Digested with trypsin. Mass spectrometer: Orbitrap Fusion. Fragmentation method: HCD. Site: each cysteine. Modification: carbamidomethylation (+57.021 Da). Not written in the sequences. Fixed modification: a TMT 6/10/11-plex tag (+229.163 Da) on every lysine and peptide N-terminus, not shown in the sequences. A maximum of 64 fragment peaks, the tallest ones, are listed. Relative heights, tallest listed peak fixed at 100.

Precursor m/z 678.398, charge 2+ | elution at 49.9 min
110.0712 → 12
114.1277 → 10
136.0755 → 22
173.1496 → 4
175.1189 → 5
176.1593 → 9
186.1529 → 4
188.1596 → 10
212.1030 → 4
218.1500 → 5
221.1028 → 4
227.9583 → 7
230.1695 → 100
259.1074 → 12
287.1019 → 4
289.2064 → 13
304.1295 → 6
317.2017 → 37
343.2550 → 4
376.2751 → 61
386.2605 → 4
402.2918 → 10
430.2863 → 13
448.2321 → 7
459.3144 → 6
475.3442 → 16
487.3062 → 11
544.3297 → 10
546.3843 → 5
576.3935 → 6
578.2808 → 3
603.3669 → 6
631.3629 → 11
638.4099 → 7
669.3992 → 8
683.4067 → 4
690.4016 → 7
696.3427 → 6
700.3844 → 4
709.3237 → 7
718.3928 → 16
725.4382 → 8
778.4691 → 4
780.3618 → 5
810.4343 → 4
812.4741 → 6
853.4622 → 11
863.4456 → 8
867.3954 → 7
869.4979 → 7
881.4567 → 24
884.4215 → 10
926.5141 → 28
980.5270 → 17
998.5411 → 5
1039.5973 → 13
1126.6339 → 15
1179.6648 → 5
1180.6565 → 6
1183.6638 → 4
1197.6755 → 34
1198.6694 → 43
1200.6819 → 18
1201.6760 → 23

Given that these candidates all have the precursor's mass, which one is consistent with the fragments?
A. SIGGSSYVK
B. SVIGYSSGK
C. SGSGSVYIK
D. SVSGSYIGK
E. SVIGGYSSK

The answer is SIGGSSYVK, option A. Matches among the b and y ions: 16 for A, 4 for B, 4 for C, 6 for D and 4 for E.

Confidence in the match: secure, 99%
Assigned peaks:
136.0755  Y immonium
230.1695  whole tag
289.2064  a1
317.2017  b1
376.2751  y1
402.2918  a2
430.2863  b2
459.3144  a3
475.3442  y2
487.3062  b3
544.3297  b4
603.3669  a5
631.3629  b5
638.4099  y3
669.3992  precursor-H2O²⁺
690.4016  a6
700.3844  b6-H2O
718.3928  b6
725.4382  y4
812.4741  y5
853.4622  a7
863.4456  b7-H2O
869.4979  y6
881.4567  b7
926.5141  y7
980.5270  b8
1039.5973  y8